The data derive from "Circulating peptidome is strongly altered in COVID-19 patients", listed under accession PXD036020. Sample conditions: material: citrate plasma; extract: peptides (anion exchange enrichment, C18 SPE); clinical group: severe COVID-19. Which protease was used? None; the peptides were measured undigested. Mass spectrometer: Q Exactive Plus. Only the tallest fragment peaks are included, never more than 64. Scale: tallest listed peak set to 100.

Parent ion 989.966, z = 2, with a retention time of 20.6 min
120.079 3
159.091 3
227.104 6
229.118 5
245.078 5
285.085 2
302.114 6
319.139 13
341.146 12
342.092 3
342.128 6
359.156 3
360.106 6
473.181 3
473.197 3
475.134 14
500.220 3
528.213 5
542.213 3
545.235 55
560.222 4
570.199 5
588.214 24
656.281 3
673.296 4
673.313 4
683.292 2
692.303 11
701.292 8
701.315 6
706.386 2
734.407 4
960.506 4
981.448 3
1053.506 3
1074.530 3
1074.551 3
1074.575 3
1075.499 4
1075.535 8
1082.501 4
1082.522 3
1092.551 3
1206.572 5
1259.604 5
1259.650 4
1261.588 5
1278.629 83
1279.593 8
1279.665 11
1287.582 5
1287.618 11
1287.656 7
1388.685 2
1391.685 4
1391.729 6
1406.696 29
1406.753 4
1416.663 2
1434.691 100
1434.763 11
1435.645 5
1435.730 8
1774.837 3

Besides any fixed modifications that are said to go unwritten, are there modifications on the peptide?
No, none.

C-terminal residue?
That is tryptophan (W).

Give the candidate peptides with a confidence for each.
IDEDDIPVRSFFPENW
How sure: 0.99

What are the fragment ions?
120.079 immonium F
159.091 immonium W
227.104 internal PE
229.118 b2
245.078 internal DE
302.114 y2-NH3
319.139 y2
341.146 internal PEN
342.092 internal DED-H2O
360.106 internal DED
473.181 b4
475.134 internal DEDD
528.213 y4-NH3
545.235 y4
560.222 a5
570.199 b5-H2O
588.214 b5
673.296 a6
683.292 b6-H2O
692.303 y5
701.292 b6
734.407 internal PVRSFF
981.448 parent-NH3²⁺
1053.506 b9
1082.501 y8
1261.588 y10-NH3
1278.629 y10
1287.618 b11
1391.729 y11
1406.696 a12
1416.663 b12-H2O
1434.691 b12
1774.837 b15

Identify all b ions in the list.
b2, b4, b5, b6, b9, b11, b12 and b15.

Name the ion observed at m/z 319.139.
At m/z 319.139 the ion is y2, which denotes the last 2 residues (NW), charge 1+.

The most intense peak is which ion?
The peak at m/z 1434.691 is the ion b12, which here means the first 12 residues (IDEDDIPVRSFF), charge 1+.

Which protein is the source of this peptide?
Complement C4-A (C4A, P0C0L4), residues 767 to 782 (shared; other genes: 1).